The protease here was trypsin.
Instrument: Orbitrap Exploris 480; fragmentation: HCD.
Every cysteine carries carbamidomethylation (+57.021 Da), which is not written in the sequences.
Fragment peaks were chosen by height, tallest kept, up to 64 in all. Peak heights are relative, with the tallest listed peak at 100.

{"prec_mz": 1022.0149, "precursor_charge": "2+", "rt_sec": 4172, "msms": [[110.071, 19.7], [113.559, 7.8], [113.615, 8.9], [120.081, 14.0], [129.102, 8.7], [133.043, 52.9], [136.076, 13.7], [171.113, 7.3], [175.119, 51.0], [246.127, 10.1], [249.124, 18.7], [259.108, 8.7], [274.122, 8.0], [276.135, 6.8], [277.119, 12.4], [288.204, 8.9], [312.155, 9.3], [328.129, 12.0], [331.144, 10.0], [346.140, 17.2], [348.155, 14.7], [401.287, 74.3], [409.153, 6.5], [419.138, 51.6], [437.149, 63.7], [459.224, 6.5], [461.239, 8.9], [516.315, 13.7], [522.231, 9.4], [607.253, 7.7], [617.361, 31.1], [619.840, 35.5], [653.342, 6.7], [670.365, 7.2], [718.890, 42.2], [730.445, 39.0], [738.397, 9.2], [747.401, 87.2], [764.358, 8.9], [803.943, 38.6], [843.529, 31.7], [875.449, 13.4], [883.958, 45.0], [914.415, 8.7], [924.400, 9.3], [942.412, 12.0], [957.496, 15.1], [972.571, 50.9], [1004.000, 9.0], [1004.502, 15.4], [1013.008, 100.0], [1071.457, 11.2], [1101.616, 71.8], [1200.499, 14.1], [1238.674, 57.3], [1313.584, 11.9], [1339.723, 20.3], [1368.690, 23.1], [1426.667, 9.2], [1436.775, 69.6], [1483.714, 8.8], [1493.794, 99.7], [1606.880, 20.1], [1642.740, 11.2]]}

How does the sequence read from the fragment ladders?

Neutral mass 2042.015 Da (precursor m/z 1022.0149, 2+).

The y-ion series, read from the C-terminus, with a start of 19.018 (water plus a proton):
y1 175.119: +156.101 = R
y2 288.204: +113.085 = L/I
y3 401.287: +113.083 = L/I
y4 516.315: +115.028 = D
y5 617.361: +101.046 = T
y6 730.445: +113.084 = L/I
y7 843.529: +113.084 = L/I
y8 972.571: +129.042 = E
y9 1101.616: +129.045 = E
y10 1238.674: +137.058 = H
y11 1339.723: +101.049 = T
y12 1436.775: +97.052 = P
y13 1493.794: +57.019 = G
y14 1606.880: +113.086 = L/I
Remainder from the last y ion to MH+: 436.14 = an unassigned stretch

b series | from N-terminus | start H+ (1.007):
b2 277.119: +276.112 = a gap that may be E + F (this step gives no order)
b3 437.149: +160.030 = C(+57.02)
b5 607.253: +170.104 = a gap that may be A + V, or G + L/I (this step gives no order)
b? 942.412: +335.159 = an unassigned stretch
b? 1071.457: +129.045 = E
b? 1200.499: +129.042 = E
b? 1313.584: +113.085 = L/I
b? 1426.667: +113.083 = L/I
b? 1642.740: +216.073 = a gap that may be D + T, or E + S (this step gives no order)
Remaining mass between the last b ion and MH+ - H2O: 382.27 = an unassigned stretch

Sequence with mass gaps: <276.112>CLGPTHEELLTDLLR. I and L are not distinguished.

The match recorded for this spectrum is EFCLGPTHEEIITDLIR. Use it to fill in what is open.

- EF: calculated 276.111, observed 276.112
Calculated mass 2042.014 Da; observed 2042.015 Da.

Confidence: 0.99
Explained peaks:
| m/z | ion |
|---|---|
| 1013.01 | precursor-18^2 |
| 1493.79 | y13 |
| 747.40 | y13^2 |
| 401.29 | y3 |
| 1101.62 | y9 |
| 1436.78 | y12 |
| 437.15 | b3 |
| 1238.67 | y10 |
| 133.04 | C(cam) immonium |
| 419.14 | b3-18 |
| 175.12 | y1 |
| 972.57 | y8 |
| 883.96 | y15^2 |
| 718.89 | y12^2 |
| 730.45 | y6 |
| 803.94 | y14^2 |
| 619.84 | y10^2 |
| 843.53 | y7 |
| 617.36 | y5 |
| 1339.72 | y11 |
| 1606.88 | y14 |
| 110.07 | H immonium |
| 249.12 | a2 |
| 957.50 | y16^2 |
| 1200.50 | b10 |
| 120.08 | F immonium |
| 516.32 | y4 |
| 875.45 | y15-17^2 |
| 277.12 | b2 |
| 942.41 | b8 |
| 1313.58 | b11 |
| 1642.74 | b14 |
| 1071.46 | b9 |
| 246.13 | int(CL-28) |
| 331.14 | int(CLG) |
| 924.40 | b8-18 |
| 738.40 | y13-18^2 |
| 1426.67 | b12 |
| 288.20 | y2 |
| 764.36 | b13^2 |
| 914.42 | a8 |
| 259.11 | b2-18 |
| 274.12 | int(CL) |
| 607.25 | b5 |
| 171.11 | int(LG) |
| 670.37 | y11^2 |
| 409.15 | a3 |